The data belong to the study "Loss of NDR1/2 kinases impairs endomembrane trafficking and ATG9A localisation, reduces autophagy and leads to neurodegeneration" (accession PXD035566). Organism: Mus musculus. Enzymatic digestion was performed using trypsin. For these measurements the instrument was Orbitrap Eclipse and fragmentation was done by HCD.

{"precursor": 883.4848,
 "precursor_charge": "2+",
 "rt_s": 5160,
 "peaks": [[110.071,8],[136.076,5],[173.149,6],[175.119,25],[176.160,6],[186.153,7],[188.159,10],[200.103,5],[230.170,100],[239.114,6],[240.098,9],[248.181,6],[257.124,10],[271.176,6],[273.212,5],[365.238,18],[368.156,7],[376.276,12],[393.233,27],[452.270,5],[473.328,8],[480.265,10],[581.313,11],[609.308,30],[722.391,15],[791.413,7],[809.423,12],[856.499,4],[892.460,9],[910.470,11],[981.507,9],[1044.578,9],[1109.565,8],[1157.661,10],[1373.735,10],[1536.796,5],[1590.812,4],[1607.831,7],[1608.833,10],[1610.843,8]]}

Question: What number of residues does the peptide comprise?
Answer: It has 13 residues.

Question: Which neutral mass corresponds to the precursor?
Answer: 1764.955 Da, where the mass equals 2 times (m/z − 1.00728).

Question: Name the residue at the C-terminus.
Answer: Arginine, i.e. R.

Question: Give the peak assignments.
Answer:
- 175.119: y1
- 856.499: y7
- 1044.578: y9
- 1157.661: y10
- 1373.735: y12
- 393.233: b1
- 480.265: b2
- 609.308: b3
- 722.391: b4
- 809.423: b5
- 910.470: b6
- 981.507: b7
- 1109.565: b8
- 271.176: y2-NH3
- 791.413: b5-H2O
- 892.460: b6-H2O
- 365.238: a1
- 452.270: a2
- 581.313: a3
- 200.103: int(AQ)
- 257.124: int(QQ)
- 136.076: imm(Y)
- 230.170: intact tag

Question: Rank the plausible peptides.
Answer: (+229.16)-YSELSTAQQQLIR (confident)